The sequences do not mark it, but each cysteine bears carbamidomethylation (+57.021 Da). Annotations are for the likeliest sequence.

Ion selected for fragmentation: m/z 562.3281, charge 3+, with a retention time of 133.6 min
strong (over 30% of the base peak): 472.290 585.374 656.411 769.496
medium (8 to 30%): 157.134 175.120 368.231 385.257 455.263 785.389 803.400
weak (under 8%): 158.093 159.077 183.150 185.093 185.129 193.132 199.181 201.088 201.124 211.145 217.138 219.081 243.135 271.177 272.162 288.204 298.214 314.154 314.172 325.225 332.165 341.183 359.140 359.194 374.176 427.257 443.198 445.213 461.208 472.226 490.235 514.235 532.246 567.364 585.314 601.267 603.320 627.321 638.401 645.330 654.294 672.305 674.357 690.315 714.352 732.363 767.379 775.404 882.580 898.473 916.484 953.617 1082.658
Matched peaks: 656.411 is y6 | 585.374 is y5 | 472.290 is y4 | 769.496 is y7 | 385.257 is y3 | 368.231 is y3-NH3 | 803.400 is b8 | 175.120 is y1 | 785.389 is b8-H2O | 157.134 is int AL-CO | 455.263 is y4-NH3 | 185.129 is int AL | 882.580 is y8 | 732.363 is b7 | 314.172 is int LEA | 916.484 is b9 | 714.352 is b7-H2O | 472.226 is b5-H2O | 953.617 is y9 | 585.314 is b6-H2O | 159.077 is b2 | 490.235 is b5 | 272.162 is b3 | 603.320 is b6 | 898.473 is b9-H2O | 243.135 is int LE | 211.145 is int PL | 183.150 is int PL-CO | 193.132 is y3++ | 341.183 is b4-H2O | 219.081 is int SM | 567.364 is y5-H2O | 638.401 is y6-H2O | 201.124 is int LS | 1082.658 is y10 | 271.177 is y2-NH3 | 332.165 is int LSM | 427.257 is int LEAL | 359.194 is b4 | 775.404 is a8 | 445.213 is int MLEA | 461.208 is int SMLE | 185.093 is int SP | 298.214 is int ALI | 314.154 is int LSM-H2O | 288.204 is y2 | 201.088 is int EA | 158.093 is y1-NH3 | 374.176 is int MLE
Interpretation: TGLSMLEALIALSPLR
Assignment confidence: more likely than not
Close rivals: TGLSMLEALIAISPLR (less likely)
The sequence fits with Ile and with Leu.

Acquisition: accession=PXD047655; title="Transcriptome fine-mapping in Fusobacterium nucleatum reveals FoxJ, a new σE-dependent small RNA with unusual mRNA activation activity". Organism(s): Fusobacterium nucleatum subsp. nucleatum ATCC 23726. Experimental condition: strain: ATCC 23726; material: cells; genome: NZ_CP028109.1. Cleaved with trypsin. Instrument: Orbitrap Fusion (fragmentation by HCD).